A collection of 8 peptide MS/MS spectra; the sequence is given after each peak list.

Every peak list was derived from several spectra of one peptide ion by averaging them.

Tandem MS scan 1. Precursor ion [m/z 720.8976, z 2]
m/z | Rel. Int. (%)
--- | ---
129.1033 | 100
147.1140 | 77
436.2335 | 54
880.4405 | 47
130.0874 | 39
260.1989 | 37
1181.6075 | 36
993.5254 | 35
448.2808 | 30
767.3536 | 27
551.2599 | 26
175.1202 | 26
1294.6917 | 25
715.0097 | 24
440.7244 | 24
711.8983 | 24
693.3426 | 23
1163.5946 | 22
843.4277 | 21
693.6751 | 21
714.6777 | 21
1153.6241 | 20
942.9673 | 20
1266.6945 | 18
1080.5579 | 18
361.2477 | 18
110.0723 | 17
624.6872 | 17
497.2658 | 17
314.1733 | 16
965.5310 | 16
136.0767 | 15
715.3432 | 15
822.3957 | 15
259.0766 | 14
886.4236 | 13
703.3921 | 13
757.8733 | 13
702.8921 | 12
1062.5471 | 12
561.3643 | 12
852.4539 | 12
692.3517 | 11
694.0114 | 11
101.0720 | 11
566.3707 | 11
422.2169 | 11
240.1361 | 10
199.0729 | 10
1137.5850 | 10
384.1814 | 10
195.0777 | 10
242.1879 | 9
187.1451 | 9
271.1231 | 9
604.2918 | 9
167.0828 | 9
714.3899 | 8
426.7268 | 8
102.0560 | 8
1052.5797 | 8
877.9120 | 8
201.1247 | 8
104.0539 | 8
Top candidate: MRTSQYLLSTLK
Match probability: 0.99
Other contenders: n/a
Residues the ladder does not order: M1-Q5
Annotation:
| m/z | ion |
|---|---|
| 147.11 | y1 |
| 260.20 | y2 |
| 361.25 | y3 |
| 448.28 | y4 |
| 561.36 | y5 |
| 604.29 | b5 |
| 767.35 | b6 |
| 384.18 | b6 2+ |
| 880.44 | b7 |
| 440.72 | b7 2+ |
| 993.53 | b8 |
| 497.27 | b8 2+ |
| 1080.56 | b9 |
| 1181.61 | b10 |
| 1294.69 | b11 |
| 129.10 | y1-H2O |
| 130.09 | y1-NH3 |
| 242.19 | y2-H2O |
| 271.12 | b2-NH3 |
| 1062.55 | b9-H2O |
| 1163.59 | b10-H2O |
| 852.45 | a7 |
| 965.53 | a8 |
| 1153.62 | a10 |
| 1266.69 | a11 |
| 711.90 | prec-H2O 2+ |
| 201.12 | internal-LS |
| 101.07 | immonium Q |
| 104.05 | immonium M |
| 136.08 | immonium Y |

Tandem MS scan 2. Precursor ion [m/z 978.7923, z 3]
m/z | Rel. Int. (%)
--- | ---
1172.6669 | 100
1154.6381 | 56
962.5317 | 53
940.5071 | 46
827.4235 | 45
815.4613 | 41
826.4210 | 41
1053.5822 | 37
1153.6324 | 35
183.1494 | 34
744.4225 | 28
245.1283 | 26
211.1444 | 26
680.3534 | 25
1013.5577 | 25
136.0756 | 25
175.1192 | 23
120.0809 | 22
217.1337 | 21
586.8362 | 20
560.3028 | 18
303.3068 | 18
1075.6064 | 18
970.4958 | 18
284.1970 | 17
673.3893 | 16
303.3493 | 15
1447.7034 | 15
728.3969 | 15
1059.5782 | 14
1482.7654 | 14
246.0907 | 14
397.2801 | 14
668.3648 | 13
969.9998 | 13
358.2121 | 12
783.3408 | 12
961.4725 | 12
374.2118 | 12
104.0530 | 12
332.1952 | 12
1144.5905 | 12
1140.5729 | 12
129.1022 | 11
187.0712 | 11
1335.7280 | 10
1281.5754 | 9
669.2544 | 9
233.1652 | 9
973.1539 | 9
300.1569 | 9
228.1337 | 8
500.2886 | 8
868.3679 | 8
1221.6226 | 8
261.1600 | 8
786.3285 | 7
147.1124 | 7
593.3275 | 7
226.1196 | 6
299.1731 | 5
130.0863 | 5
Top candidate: MNNAFM[Oxidation]M[Oxidation]HASTSPFYPLFAALDINAK
Match probability: 0.85
Other contenders: n/a
Residues the ladder does not order: M1-N2, N3-F14, D22-I23, N24-A25
Annotation:
| m/z | ion |
|---|---|
| 147.11 | y1 |
| 332.20 | y3 |
| 560.30 | y5 |
| 673.39 | y6 |
| 744.42 | y7 |
| 815.46 | y8 |
| 962.53 | y9 |
| 1075.61 | y10 |
| 1172.67 | y11 |
| 586.84 | y11 2+ |
| 1335.73 | y12 |
| 668.36 | y12 2+ |
| 246.09 | b2 |
| 129.10 | y1-H2O |
| 130.09 | y1-NH3 |
| 669.25 | b12-H2O 2+ |
| 183.15 | internal-PL-CO |
| 211.14 | internal-PL |
| 217.13 | internal-PF-CO |
| 228.13 | internal-IN |
| 233.17 | internal-LF-CO |
| 245.13 | internal-PF |
| 261.16 | internal-LF |
| 299.17 | internal-INA |
| 300.16 | internal-ALD |
| 358.21 | internal-PLF |
| 374.21 | internal-YPL |
| 500.29 | internal-PLFAA |
| 104.05 | immonium M |
| 120.08 | immonium F |
| 136.08 | immonium Y |

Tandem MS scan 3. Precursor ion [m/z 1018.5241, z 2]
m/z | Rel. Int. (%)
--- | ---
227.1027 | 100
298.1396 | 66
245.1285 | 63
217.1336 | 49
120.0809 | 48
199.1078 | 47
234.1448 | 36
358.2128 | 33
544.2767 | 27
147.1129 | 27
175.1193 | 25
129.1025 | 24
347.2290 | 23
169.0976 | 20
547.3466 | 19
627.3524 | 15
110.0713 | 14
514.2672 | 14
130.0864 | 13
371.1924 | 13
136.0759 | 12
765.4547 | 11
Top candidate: PEAPFLADLAMDFASILSK
Match probability: 0.90
Other contenders: n/a
Residues the ladder does not order: P1-E2, P4-D12, F13-A14, S15-I16
Annotation:
| m/z | ion |
|---|---|
| 147.11 | y1 |
| 234.14 | y2 |
| 347.23 | y3 |
| 547.35 | y5 |
| 765.45 | y7 |
| 227.10 | b2 |
| 298.14 | b3 |
| 129.10 | y1-H2O |
| 130.09 | y1-NH3 |
| 199.11 | a2 |
| 169.10 | internal-AP |
| 217.13 | internal-PF-CO |
| 245.13 | internal-PF |
| 358.21 | internal-PFL |
| 371.19 | internal-ADLA |
| 544.28 | internal-PFLAD |
| 120.08 | immonium F |

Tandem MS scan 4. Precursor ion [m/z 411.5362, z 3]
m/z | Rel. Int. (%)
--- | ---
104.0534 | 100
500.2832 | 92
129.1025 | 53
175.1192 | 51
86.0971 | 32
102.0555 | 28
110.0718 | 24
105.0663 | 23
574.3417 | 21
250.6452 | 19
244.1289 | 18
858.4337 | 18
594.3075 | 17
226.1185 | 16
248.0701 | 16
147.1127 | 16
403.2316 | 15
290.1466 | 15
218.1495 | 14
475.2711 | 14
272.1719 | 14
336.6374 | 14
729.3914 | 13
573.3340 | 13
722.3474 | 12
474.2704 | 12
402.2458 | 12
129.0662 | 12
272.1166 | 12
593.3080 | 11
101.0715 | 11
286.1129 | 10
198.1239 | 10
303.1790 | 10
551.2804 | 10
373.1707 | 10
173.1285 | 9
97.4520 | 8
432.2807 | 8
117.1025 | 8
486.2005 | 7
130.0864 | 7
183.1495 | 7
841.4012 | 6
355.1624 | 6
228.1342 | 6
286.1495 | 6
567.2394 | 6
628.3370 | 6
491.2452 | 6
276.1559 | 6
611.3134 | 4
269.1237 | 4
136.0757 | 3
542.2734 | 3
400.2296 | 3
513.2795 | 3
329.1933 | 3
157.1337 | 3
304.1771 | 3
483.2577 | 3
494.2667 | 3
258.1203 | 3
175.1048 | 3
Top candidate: MN[Deamidated]KETQPIDR
Match probability: 0.99
Other contenders: n/a
Residues the ladder does not order: N2-K3
Annotation:
| m/z | ion |
|---|---|
| 175.12 | y1 |
| 290.15 | y2 |
| 403.23 | y3 |
| 500.28 | y4 |
| 250.65 | y4 2+ |
| 628.34 | y5 |
| 729.39 | y6 |
| 858.43 | y7 |
| 551.28 | y9 2+ |
| 483.26 | y4-NH3 |
| 611.31 | y5-NH3 |
| 841.40 | y7-NH3 |
| 542.27 | y9-H2O 2+ |
| 486.20 | b4-H2O |
| 198.12 | internal-QP-CO |
| 226.12 | internal-QP |
| 244.13 | internal-N[Deamidated]K |
| 355.16 | internal-N[Deamidated]KE-H2O |
| 373.17 | internal-N[Deamidated]KE |
| 86.10 | immonium L/I |
| 101.07 | immonium Q |
| 102.06 | immonium E |
| 104.05 | immonium M |

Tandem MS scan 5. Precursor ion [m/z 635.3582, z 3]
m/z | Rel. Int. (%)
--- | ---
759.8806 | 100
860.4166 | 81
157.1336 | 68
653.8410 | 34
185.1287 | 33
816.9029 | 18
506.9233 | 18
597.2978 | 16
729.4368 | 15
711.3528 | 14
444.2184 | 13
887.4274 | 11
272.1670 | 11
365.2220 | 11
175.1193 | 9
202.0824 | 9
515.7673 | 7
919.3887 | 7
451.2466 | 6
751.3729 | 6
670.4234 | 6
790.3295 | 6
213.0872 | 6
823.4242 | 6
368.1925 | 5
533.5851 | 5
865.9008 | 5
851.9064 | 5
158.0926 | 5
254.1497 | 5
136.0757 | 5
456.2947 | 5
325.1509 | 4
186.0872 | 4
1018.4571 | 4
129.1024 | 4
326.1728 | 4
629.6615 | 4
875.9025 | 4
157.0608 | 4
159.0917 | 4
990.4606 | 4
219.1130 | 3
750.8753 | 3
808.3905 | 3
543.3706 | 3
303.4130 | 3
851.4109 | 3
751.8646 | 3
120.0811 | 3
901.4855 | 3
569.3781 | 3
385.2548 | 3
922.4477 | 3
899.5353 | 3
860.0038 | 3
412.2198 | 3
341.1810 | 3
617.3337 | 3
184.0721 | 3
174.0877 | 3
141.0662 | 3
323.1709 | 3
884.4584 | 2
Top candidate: NADTYKAKITQTLAPLR
Match probability: 0.90
Other contenders: n/a
Residues the ladder does not order: N1-A2, D3-I9, T10-Q11, P15-L16
Annotation:
| m/z | ion |
|---|---|
| 175.12 | y1 |
| 385.25 | y3 |
| 456.29 | y4 |
| 569.38 | y5 |
| 670.42 | y6 |
| 899.54 | y8 |
| 860.00 | y15 2+ |
| 186.09 | b2 |
| 158.09 | a2 |
| 136.08 | immonium Y |

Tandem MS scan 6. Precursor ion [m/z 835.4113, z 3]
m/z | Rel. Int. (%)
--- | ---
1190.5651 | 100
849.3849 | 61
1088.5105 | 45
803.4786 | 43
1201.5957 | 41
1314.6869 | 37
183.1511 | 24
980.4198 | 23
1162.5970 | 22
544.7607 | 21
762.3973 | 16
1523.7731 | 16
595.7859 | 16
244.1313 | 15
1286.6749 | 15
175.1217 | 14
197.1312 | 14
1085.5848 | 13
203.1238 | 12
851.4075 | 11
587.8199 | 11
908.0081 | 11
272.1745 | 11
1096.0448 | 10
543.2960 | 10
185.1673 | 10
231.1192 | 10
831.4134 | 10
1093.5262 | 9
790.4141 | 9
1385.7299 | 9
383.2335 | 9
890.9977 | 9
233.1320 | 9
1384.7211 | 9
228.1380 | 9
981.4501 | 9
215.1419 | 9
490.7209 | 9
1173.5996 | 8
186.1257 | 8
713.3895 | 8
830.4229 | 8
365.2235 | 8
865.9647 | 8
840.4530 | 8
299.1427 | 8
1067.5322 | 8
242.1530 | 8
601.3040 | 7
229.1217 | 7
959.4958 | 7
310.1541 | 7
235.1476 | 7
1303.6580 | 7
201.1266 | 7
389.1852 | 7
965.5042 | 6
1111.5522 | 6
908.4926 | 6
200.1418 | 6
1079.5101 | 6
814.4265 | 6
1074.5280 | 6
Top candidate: MVIDRSEQEIIPLMPTEEMSR
Match probability: 0.99
Other contenders: n/a
Residues the ladder does not order: M1-V2, I3-E7, Q8-E9, P15-S20
Annotation:
| m/z | ion |
|---|---|
| 175.12 | y1 |
| 849.38 | y7 |
| 980.42 | y8 |
| 490.72 | y8 2+ |
| 1093.53 | y9 |
| 1190.57 | y10 |
| 595.79 | y10 2+ |
| 1303.66 | y11 |
| 231.12 | b2 |
| 831.41 | b7 |
| 1088.51 | b9 |
| 544.76 | b9 2+ |
| 1201.60 | b10 |
| 601.30 | b10 2+ |
| 1314.69 | b11 |
| 203.12 | a2 |
| 1173.60 | a10 |
| 1286.67 | a11 |
| 201.13 | internal-ID-CO |
| 229.12 | internal-ID |

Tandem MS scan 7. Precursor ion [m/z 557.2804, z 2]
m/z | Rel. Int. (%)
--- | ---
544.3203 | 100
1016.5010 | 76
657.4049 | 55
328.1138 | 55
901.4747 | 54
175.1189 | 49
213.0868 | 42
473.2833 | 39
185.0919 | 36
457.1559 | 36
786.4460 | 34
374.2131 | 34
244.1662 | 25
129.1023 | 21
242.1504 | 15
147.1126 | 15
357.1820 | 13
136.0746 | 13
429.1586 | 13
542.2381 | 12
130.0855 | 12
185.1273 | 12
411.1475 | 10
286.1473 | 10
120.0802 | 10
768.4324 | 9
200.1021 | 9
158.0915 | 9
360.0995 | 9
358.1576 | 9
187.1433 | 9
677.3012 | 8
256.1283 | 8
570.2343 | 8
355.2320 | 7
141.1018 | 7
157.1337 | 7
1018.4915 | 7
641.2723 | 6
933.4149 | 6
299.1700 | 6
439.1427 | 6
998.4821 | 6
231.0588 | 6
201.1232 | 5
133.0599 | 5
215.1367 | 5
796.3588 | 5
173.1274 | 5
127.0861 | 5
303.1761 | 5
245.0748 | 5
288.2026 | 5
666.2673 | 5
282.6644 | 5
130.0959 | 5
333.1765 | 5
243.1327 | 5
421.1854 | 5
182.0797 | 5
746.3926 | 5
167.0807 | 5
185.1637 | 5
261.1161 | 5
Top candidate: PDDELAVAQR
Match probability: 0.99
Other contenders: n/a
Residues the ladder does not order: none
Annotation:
| m/z | ion |
|---|---|
| 175.12 | y1 |
| 303.18 | y2 |
| 374.21 | y3 |
| 473.28 | y4 |
| 544.32 | y5 |
| 657.40 | y6 |
| 786.45 | y7 |
| 901.47 | y8 |
| 1016.50 | y9 |
| 213.09 | b2 |
| 328.11 | b3 |
| 457.16 | b4 |
| 570.23 | b5 |
| 641.27 | b6 |
| 158.09 | y1-NH3 |
| 286.15 | y2-NH3 |
| 768.43 | y7-H2O |
| 998.48 | y9-H2O |
| 439.14 | b4-H2O |
| 185.09 | a2 |
| 429.16 | a4 |
| 542.24 | a5 |
| 157.13 | internal-LA-CO |
| 185.13 | internal-LA |
| 200.10 | internal-AQ |
| 215.14 | internal-EL-CO |
| 231.06 | internal-DD |
| 242.15 | internal-AVA |
| 243.13 | internal-EL |
| 245.07 | internal-DE |
| 299.17 | internal-VAQ |
| 355.23 | internal-LAVA |
| 358.16 | internal-DEL |
| 360.10 | internal-DDE |

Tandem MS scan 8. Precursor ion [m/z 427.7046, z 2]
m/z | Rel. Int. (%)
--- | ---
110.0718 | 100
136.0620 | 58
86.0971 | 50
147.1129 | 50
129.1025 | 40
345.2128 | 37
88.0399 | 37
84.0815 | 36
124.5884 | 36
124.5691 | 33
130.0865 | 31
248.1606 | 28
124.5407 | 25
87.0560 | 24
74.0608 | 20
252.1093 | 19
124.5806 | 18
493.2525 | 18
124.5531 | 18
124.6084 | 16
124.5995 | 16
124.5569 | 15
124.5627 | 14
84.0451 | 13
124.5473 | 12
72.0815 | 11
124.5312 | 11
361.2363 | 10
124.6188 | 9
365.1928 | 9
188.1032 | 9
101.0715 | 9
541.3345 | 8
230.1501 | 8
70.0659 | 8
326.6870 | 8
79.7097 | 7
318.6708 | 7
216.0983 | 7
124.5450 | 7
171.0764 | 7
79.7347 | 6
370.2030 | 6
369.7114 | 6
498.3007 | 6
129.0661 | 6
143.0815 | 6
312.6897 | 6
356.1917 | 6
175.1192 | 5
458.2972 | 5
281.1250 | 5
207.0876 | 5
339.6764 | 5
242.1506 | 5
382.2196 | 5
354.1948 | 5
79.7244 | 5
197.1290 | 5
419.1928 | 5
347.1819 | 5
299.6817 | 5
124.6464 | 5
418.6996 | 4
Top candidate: NTT[Phospho]IPTK
Match probability: 0.90
Other contenders: NT[Phospho]TIPTK (confidence 0.10)
Localization is not certain.
Residues the ladder does not order: N1-T2
Annotation for the first candidate:
| m/z | ion |
|---|---|
| 147.11 | y1 |
| 248.16 | y2 |
| 345.21 | y3 |
| 458.30 | y4 |
| 216.10 | b2 |
| 129.10 | y1-H2O |
| 130.09 | y1-NH3 |
| 230.15 | y2-H2O |
| 541.33 | y5-H3PO4 |
| 87.06 | a1 |
| 188.10 | a2 |
| 418.70 | prec-H2O 2+ |
| 419.19 | prec-NH3 2+ |
| 70.07 | immonium P |
| 74.06 | immonium T |
| 84.08 | immonium K-NH3 |
| 86.10 | immonium L/I |

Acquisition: Sample from Escherichia coli. The fragments were produced by HCD.